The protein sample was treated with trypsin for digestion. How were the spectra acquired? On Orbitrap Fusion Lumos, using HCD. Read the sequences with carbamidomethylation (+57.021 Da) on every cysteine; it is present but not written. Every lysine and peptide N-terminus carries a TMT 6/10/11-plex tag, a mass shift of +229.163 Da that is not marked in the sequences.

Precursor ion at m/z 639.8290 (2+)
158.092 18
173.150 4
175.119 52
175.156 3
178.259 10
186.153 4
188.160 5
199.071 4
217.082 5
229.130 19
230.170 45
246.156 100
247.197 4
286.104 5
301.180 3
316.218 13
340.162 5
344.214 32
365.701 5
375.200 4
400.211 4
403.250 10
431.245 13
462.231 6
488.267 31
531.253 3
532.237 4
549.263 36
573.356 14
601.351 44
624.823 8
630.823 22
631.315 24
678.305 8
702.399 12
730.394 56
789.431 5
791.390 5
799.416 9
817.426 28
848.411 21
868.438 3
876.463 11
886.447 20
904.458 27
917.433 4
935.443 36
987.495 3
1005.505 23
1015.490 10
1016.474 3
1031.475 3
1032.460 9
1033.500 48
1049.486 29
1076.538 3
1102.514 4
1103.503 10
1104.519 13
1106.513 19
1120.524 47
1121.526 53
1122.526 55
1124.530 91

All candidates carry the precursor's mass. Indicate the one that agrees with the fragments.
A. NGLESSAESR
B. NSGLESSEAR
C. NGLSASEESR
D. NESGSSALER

B - NSGLESSEAR. Tally of matched b and y ions: 8 for A, 17 for B, 6 for C and 4 for D.

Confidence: 0.99
Peaks accounted for: y1-NH3 = 158.09; y1 = 175.12; internal ES-H2O = 199.07; internal ES = 217.08; y2-NH3 = 229.13; whole tag = 230.17; y2 = 246.16; a1 = 316.22; b1 = 344.21; y3 = 375.20; a2 = 403.25; b2 = 431.25; y4 = 462.23; b3 = 488.27; y5-H2O = 531.25; y5-NH3 = 532.24; y5 = 549.26; a4 = 573.36; b4 = 601.35; p-H2O²⁺ = 630.82; p-NH3²⁺ = 631.32; y6 = 678.31; a5 = 702.40; b5 = 730.39; a6 = 789.43; y7 = 791.39; b6-H2O = 799.42; b6 = 817.43; y8 = 848.41; a7 = 876.46; b7-H2O = 886.45; b7 = 904.46; y9-H2O = 917.43; y9 = 935.44; a8 = 1005.51; b8-H2O = 1015.49; b8-NH3 = 1016.47; b8 = 1033.50